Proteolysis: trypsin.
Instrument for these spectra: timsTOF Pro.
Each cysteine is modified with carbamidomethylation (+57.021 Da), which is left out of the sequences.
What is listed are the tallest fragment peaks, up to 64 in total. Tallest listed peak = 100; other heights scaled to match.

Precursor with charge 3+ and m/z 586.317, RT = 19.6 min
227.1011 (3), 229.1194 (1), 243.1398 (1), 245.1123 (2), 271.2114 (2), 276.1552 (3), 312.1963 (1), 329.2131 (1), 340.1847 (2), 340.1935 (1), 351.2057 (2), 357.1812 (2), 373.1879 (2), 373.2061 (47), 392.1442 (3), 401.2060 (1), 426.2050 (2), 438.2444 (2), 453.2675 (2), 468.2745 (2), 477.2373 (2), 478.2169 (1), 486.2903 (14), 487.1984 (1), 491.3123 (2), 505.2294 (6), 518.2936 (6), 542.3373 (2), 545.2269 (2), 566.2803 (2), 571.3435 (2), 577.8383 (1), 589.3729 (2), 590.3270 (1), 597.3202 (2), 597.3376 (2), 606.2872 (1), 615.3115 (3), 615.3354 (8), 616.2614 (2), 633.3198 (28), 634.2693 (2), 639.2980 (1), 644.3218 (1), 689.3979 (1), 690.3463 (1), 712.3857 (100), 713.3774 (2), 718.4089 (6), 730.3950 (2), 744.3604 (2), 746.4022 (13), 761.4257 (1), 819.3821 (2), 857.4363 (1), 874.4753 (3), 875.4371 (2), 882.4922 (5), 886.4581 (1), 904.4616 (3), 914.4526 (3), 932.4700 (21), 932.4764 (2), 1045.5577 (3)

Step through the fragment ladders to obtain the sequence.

At charge 3+, a precursor m/z of 586.317 gives a neutral mass of 1755.929 Da.

The y series is read from the C-terminus and starts from water plus a proton (19.018):
y2 276.1552: +257.1374 = a gap (could be E + K, or R + T, in either order)
y3 373.2061: +97.0509 = P
y4 486.2903: +113.0842 = L/I
y5 615.3354: +129.0451 = E
y6 712.3857: +97.0503 = P
y8 882.4922: +170.1065 = a gap (could be A + V, or G + L/I, in either order)
Subtract the last y ion from the whole peptide (MH+): 874.44 = a stretch of undetermined residues

b series from the N-terminal end, starting value H+ (1.007):
b? 518.2936: +517.2863 = a stretch of undetermined residues
b? 633.3198: +115.0262 = D
b? 746.4022: +113.0824 = L/I
b? 875.4371: +129.0349 = E
b? 932.4700: +57.0329 = G
b? 1045.5577: +113.0877 = L/I

What the steps support is {517.2863}DLEGLPELP{257.1374}; they leave the rest open. Each L may be isoleucine.

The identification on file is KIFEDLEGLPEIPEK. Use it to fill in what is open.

517.2863: KIFE, 517.290 by calculation
257.1374: EK, 257.138 by calculation
Peptide mass: 1755.929 Da (calculated).

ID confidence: 0.99
Fragment assignments:
m/z 227.1011: int PE
m/z 229.1194: int DL
m/z 276.1552: y(2)
m/z 340.1847: int LPE
m/z 373.2061: y(3)
m/z 392.1442: int FED
m/z 453.2675: int LPEI
m/z 468.2745: y(4)-H2O
m/z 486.2903: y(4)
m/z 487.1984: int EDLE
m/z 505.2294: int IFED
m/z 518.2936: b(4)
m/z 566.2803: int PEIPE
m/z 597.3202: y(5)-H2O
m/z 615.3115: b(5)-H2O
m/z 615.3354: y(5)
m/z 633.3198: b(5)
m/z 712.3857: y(6)
m/z 718.4089: a(6)
m/z 746.4022: b(6)
m/z 857.4363: b(7)-H2O
m/z 875.4371: b(7)
m/z 882.4922: y(8)
m/z 914.4526: b(8)-H2O
m/z 932.4700: b(8)
m/z 1045.5577: b(9)